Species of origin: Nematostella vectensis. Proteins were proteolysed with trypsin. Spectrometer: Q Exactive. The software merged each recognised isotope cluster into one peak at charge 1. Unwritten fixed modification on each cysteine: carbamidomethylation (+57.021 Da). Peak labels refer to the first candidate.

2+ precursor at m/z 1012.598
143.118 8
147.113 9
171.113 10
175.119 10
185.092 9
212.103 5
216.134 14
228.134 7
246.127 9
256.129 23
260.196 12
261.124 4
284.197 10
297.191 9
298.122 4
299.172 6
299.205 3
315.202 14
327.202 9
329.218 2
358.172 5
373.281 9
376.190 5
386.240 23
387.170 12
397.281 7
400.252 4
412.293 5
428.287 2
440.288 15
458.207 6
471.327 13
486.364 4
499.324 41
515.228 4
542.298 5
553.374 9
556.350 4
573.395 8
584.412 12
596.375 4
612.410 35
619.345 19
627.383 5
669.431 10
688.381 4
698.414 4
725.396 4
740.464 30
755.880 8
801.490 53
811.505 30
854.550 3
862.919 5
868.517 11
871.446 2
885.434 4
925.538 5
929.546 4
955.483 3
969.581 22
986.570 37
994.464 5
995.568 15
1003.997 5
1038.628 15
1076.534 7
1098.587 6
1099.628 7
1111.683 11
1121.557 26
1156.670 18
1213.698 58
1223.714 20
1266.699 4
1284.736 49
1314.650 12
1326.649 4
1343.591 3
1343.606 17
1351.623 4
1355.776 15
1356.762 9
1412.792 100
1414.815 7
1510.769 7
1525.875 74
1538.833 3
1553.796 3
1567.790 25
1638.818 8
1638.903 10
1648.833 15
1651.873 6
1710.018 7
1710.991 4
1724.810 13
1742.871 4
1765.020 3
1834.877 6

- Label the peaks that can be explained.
  y1 +K 147.113 | y2 +L 260.196 | y3 +L 373.281 | y4 +L 486.364 | y5 +S 573.395 | y7 +PM 801.490 | y8 +Q 929.546 | y9 +G 986.570 | y11 +GI 1156.670 | y12 +G 1213.698 | y13 +A 1284.736 | y14 +A 1355.776 | y15 +G 1412.792 | y16 +L 1525.875 | y18 +AI 1710.018 | b2 +SK 216.134 | b3 +V 315.202 | b4 +A 386.240 | b5 +I 499.324 | b6 +L 612.410 | b7 +G 669.431 | b8 +A 740.464 | b9 +A 811.505 | b10 +G 868.517 | b11 +G 925.538 | b12 +I 1038.628 | b14 +GQ 1223.714 | b17 +PMS 1538.833 | b19 +LL 1765.020 | b3-H2O 297.191 | a5 471.327 | a6 584.412 | VA-CO internal 143.118 | VA internal 171.113 | GGI internal 228.134 | VAI internal 284.197 | IGQ internal 299.172 | VAIL internal 397.281 | KVAI internal 412.293 | PMSLL internal 542.298

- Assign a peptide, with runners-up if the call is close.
  SKVAILGAAGGIGQPMSLLLK
Match confidence: very high

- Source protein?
  Malate dehydrogenase (NEMVEDRAFT_v1g248519, A7T1J0), residues 30 to 50.

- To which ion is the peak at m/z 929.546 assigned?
  The ion y8 accounts for m/z 929.546: the last 8 residues (QPMSLLLK), charge 1+.

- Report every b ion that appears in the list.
  b2, b3, b4, b5, b6, b7, b8, b9, b10, b11, b12, b14, b17 and b19.